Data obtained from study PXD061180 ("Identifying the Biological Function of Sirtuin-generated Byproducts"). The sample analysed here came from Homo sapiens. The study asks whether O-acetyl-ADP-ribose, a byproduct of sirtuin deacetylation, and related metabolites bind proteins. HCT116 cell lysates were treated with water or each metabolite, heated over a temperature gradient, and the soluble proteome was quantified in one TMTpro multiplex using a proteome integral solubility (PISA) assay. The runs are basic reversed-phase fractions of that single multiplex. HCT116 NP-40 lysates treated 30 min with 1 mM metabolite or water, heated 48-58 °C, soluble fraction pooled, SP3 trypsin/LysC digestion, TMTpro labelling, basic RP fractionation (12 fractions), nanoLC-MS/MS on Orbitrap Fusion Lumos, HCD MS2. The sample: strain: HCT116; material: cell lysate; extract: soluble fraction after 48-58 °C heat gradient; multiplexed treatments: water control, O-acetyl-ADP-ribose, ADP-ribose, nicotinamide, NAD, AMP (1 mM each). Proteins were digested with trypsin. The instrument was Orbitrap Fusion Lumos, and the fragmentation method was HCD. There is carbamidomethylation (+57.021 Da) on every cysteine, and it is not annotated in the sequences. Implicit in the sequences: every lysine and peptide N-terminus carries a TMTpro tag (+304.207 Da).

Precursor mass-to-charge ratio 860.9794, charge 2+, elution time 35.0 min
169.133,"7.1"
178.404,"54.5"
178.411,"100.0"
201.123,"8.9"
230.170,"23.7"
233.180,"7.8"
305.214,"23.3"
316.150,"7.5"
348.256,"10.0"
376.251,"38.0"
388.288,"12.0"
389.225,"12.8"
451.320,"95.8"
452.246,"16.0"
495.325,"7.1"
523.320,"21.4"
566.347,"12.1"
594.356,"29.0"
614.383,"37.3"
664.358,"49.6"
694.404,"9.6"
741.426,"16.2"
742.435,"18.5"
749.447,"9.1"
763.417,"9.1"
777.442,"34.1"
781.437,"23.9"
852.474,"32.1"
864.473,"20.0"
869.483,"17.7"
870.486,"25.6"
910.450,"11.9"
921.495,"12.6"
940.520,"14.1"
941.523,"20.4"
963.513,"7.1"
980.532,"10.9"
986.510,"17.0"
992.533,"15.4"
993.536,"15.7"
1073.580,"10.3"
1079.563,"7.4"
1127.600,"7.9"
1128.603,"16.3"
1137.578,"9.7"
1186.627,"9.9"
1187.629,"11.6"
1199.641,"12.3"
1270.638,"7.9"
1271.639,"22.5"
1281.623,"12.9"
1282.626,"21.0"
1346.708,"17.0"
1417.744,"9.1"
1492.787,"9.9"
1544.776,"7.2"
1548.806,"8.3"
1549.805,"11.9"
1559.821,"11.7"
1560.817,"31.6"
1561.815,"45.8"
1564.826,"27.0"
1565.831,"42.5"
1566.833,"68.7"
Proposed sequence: AFAFQASQDK
Estimated confidence: 99%
Modified residues: only the fixed ones
Elemental formula: C66[13C]14H123N15[15N]4O22
Monoisotopic mass: 1719.9441 Da
Precursor error: +0.1 ppm
Explained intensity: 28%
Bonds covered: 9 of 9
Order not fixed by the main ion series: none
Fragment assignments:
169.133,"7.1" <?>
178.404,"54.5" <?>
178.411,"100.0" <?>
201.123,"8.9" <?>
230.170,"23.7" <?>
233.180,"7.8" <?>
305.214,"23.3" <tag ion>
316.150,"7.5" <?>
348.256,"10.0" <a1>
376.251,"38.0" <b1>
388.288,"12.0" <?>
389.225,"12.8" <?>
451.320,"95.8" <y1>
452.246,"16.0" <?>
495.325,"7.1" <a2>
523.320,"21.4" <b2>
566.347,"12.1" <y2>
594.356,"29.0" <b3>
614.383,"37.3" <?>
664.358,"49.6" <?>
694.404,"9.6" <y3>
741.426,"16.2" <b4>
742.435,"18.5" <?>
749.447,"9.1" <?>
763.417,"9.1" <?>
777.442,"34.1" <?>
781.437,"23.9" <y4>
852.474,"32.1" <y5>
864.473,"20.0" <?>
869.483,"17.7" <b5>
870.486,"25.6" <?>
910.450,"11.9" <?>
921.495,"12.6" <?>
940.520,"14.1" <b6>
941.523,"20.4" <?>
963.513,"7.1" <y6-NH3>
980.532,"10.9" <y6>
986.510,"17.0" <?>
992.533,"15.4" <?>
993.536,"15.7" <?>
1073.580,"10.3" <?>
1079.563,"7.4" <?>
1127.600,"7.9" <y7>
1128.603,"16.3" <?>
1137.578,"9.7" <?>
1186.627,"9.9" <?>
1187.629,"11.6" <?>
1199.641,"12.3" <?>
1270.638,"7.9" <b9>
1271.639,"22.5" <?>
1281.623,"12.9" <?>
1282.626,"21.0" <?>
1346.708,"17.0" <?>
1417.744,"9.1" <?>
1492.787,"9.9" <?>
1544.776,"7.2" <?>
1548.806,"8.3" <?>
1549.805,"11.9" <?>
1559.821,"11.7" <?>
1560.817,"31.6" <?>
1561.815,"45.8" <?>
1564.826,"27.0" <?>
1565.831,"42.5" <?>
1566.833,"68.7" <?>